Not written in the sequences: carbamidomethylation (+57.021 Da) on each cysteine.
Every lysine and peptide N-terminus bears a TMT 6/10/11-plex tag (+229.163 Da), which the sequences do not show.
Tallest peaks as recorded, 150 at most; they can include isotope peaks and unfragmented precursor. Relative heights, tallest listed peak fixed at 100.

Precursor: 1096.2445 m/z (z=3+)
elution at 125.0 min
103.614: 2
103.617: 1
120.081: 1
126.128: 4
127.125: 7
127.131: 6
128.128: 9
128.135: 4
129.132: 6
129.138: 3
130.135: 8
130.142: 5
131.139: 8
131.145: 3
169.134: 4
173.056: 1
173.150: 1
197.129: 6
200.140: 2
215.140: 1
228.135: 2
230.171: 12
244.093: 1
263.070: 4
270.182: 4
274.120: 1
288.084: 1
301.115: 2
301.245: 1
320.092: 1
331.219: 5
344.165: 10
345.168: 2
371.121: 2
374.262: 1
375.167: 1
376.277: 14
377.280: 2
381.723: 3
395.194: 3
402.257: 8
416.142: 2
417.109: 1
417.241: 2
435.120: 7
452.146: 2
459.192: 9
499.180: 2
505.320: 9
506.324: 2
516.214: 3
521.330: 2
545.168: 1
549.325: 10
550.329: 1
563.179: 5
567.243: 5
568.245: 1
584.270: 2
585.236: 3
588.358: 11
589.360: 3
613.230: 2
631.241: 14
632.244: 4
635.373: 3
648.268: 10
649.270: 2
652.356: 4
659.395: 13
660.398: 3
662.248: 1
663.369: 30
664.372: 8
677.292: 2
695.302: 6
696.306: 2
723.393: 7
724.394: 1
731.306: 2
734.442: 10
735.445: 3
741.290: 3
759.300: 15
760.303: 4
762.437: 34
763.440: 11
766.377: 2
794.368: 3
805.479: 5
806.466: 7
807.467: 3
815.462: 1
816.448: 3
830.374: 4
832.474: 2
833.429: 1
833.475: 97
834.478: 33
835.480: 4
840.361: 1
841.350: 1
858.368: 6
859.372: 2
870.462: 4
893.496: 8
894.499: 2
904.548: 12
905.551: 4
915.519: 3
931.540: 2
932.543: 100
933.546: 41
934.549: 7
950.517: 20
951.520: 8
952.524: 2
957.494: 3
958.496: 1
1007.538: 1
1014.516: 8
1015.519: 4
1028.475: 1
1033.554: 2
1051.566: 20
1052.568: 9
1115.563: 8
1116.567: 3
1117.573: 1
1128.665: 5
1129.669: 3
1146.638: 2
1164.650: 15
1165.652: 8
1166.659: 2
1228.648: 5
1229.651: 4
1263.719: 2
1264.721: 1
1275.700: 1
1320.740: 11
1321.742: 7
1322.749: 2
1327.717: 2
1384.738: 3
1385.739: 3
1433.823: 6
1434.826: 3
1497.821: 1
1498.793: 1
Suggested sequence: TAFNVAVPVM(+15.99)DGDQVLGVLTGSFAM(+15.99)EK, probability 0.99
Modified residues: oxidation on M10 and oxidation on M25
Chemical formula: C140[13C]8H238N32[15N]2O45S2
Precursor error: +2.6 ppm
Intensity explained: 87%
From protein: Methyl-accepting chemotaxis sensory transducer (Dhaf_3136, B8G098)
Location: 151-177
Measured neutral mass: 3285.712 Da
Peak labels: 376.277 -> y1, 505.320 -> y2, 652.356 -> y3, 723.393 -> y4, 870.462 -> y5, 957.494 -> y6, 1014.516 -> y7, 1115.563 -> y8, 1228.648 -> y9, 1327.717 -> y10, 1384.738 -> y11, 1497.821 -> y12, 331.219 -> b1, 402.257 -> b2, 549.325 -> b3, 663.369 -> b4, 762.437 -> b5, 833.475 -> b6, 932.543 -> b7, 1128.665 -> b9, 1275.700 -> b10, 588.358 -> y3-CH4SO, 659.395 -> y4-CH4SO, 806.466 -> y5-CH4SO, 893.496 -> y6-CH4SO, 950.517 -> y7-CH4SO, 1051.566 -> y8-CH4SO, 1164.650 -> y9-CH4SO, 1263.719 -> y10-CH4SO, 1320.740 -> y11-CH4SO, 1433.823 -> y12-CH4SO, 815.462 -> b6-H2O, 816.448 -> b6-NH3, 915.519 -> b7-NH3, 374.262 -> a2, 521.330 -> a3, 635.373 -> a4, 734.442 -> a5, 805.479 -> a6, 904.548 -> a7, 169.134 -> int. VP-CO, 173.056 -> int. DG, 197.129 -> int. VP, 200.140 -> int. QV-CO, 215.140 -> int. LT, 228.135 -> int. QV, 244.093 -> int. DQ, 263.070 -> int. M(+15.99)D, 270.182 -> int. VAV, 288.084 -> int. DGD, 301.115 -> int. GDQ, 320.092 -> int. M(+15.99)DG, 344.165 -> int. PVM(+15.99), 416.142 -> int. DGDQ, 435.120 -> int. M(+15.99)DGD, 459.192 -> int. PVM(+15.99)D, 516.214 -> int. PVM(+15.99)DG, 631.241 -> int. PVM(+15.99)DGD, 120.081 -> F immonium, 230.171 -> cleaved tag, 126.128 -> reporter ion, 127.125 -> reporter ion, 127.131 -> reporter ion, 128.128 -> reporter ion, 128.135 -> reporter ion, 129.132 -> reporter ion, 129.138 -> reporter ion, 130.135 -> reporter ion, 130.142 -> reporter ion, 131.139 -> reporter ion, 131.145 -> reporter ion, 345.168 -> int. PVM(+15.99)+i, 377.280 -> y1+i, 506.324 -> y2+i, 550.329 -> b3+i, 589.360 -> y3-CH4SO+i, 632.244 -> int. PVM(+15.99)DGD+i, 660.398 -> y4-CH4SO+i, 664.372 -> b4+i, 724.394 -> y4+i, 735.445 -> a5+i, 763.440 -> b5+i, 807.467 -> y5-CH4SO+i, 834.478 -> b6+i, 835.480 -> b6+2i, 894.499 -> y6-CH4SO+i, 905.551 -> a7+i, 933.546 -> b7+i, 934.549 -> b7+2i, 951.520 -> y7-CH4SO+i, 952.524 -> y7-CH4SO+2i, 958.496 -> y6+i, 1015.519 -> y7+i, 1052.568 -> y8-CH4SO+i, 1116.567 -> y8+i, 1117.573 -> y8+2i, 1129.669 -> b9+i, 1165.652 -> y9-CH4SO+i, 1166.659 -> y9-CH4SO+2i, 1229.651 -> y9+i, 1264.721 -> y10-CH4SO+i, 1321.742 -> y11-CH4SO+i, 1322.749 -> y11-CH4SO+2i, 1385.739 -> y11+i, 1434.826 -> y12-CH4SO+i

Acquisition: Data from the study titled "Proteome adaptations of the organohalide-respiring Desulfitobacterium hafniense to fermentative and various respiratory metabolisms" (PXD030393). Sample species: Desulfitobacterium hafniense DCB-2. Experimental condition: strain: DCB-2; material: cells; extract: OFF-Gel peptide fraction; fraction: 01. The digest was prepared with trypsin. MS2 spectra: HCD, acquired on Orbitrap Fusion Lumos.